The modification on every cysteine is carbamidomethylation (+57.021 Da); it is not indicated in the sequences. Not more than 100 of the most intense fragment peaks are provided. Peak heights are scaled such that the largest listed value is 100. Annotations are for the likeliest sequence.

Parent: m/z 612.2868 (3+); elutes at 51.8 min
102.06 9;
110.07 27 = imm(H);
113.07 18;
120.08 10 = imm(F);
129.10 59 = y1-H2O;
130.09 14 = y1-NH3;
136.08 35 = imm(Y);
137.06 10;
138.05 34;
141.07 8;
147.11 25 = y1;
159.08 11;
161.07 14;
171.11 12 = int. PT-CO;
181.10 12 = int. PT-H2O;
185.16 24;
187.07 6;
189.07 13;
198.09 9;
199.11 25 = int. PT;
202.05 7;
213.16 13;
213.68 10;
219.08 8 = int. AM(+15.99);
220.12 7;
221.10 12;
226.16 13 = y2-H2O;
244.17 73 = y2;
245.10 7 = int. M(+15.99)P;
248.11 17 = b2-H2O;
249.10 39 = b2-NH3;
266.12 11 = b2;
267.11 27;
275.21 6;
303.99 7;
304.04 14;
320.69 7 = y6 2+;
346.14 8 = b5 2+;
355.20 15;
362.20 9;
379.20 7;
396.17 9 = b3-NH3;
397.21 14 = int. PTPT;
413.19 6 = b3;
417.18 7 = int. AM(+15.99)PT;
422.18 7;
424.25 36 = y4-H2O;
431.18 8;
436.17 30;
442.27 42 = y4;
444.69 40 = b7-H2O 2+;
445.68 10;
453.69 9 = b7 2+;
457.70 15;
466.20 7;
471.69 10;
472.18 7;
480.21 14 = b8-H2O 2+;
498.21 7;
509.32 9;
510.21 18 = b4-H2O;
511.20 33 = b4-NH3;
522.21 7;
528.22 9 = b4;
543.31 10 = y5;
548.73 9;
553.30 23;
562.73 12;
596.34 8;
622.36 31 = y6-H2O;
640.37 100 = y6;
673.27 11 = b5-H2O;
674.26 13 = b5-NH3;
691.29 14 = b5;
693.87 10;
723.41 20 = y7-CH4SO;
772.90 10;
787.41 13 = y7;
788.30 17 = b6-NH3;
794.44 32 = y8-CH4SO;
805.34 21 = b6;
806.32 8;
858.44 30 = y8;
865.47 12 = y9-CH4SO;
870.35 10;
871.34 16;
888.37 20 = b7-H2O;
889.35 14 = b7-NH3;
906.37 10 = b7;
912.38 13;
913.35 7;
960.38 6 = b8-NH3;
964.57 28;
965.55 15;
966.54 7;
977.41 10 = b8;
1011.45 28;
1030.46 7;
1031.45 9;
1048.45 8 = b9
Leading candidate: QHFDYNTAAM(+15.99)PTPTPK
Reliability: high, 99%
Alternative assignments: none found
Modified residues: oxidation on M10
Elemental formula: C81H119N21O26S
Explained intensity: 62%
Backbone bonds with an ion: 13 of 15
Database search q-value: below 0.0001
Observed mass: 1833.839 Da

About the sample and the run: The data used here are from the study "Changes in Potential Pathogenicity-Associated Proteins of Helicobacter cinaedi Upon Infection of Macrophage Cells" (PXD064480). This sample is of Helicobacter cinaedi CCUG 18818 = ATCC BAA-847 origin. Conditions of this sample: strain: ATCC BAA-847. Protein digestion was performed with trypsin. Acquisition instrument: Q Exactive HF.